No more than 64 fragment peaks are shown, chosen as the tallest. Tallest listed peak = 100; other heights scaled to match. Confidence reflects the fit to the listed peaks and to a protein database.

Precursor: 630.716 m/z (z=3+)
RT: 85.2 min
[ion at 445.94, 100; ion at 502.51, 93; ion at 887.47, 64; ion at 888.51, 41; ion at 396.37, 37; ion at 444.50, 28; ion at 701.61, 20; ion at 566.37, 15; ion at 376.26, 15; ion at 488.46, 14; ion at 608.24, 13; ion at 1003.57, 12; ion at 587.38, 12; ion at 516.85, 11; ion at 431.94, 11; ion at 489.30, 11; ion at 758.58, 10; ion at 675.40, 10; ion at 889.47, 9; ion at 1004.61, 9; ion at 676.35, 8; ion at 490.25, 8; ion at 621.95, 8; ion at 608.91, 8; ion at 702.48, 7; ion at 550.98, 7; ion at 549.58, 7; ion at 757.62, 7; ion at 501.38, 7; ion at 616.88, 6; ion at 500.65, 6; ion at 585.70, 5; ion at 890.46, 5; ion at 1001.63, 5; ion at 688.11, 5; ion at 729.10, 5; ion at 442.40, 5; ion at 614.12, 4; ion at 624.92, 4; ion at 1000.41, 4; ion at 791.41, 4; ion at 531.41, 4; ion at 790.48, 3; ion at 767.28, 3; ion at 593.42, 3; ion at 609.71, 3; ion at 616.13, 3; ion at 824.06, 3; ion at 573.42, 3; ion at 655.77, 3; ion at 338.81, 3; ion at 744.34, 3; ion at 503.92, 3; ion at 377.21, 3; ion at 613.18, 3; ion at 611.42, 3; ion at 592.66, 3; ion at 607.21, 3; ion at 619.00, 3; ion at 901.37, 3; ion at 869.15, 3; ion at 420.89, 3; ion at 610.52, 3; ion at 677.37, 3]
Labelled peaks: 376.26 = y1+; 489.30 = y2+; 675.40 = y3+; 790.48 = y4+; 887.47 = y5+; 444.50 = y5++; 442.40 = b2+; 791.41 = b5+; 396.37 = b5++; 445.94 = b6++; 1003.57 = b7+; 502.51 = b7++; 701.61 = b10++; 608.24 = b9++ or y8++; 377.21 = y1+ iso1; 888.51 = y5+ iso1; 1004.61 = b7+ iso1
Assignment: (tmt)-VIPHDVLPDWLK(tmt) (very high)
Share of listed intensity explained: 64% | Backbone bonds with an ion: 8 of 11 | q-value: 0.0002 | Neutral mass: 1889.126 Da | Residues whose order the peaks leave open: V1-I2, P3-D5

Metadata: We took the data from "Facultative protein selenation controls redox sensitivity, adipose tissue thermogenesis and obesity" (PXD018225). Species sampled: Mus musculus. Digestion was done with trypsin. These are CID spectra acquired on LTQ Orbitrap Velos. Fragment tolerance: 0.5 m/z.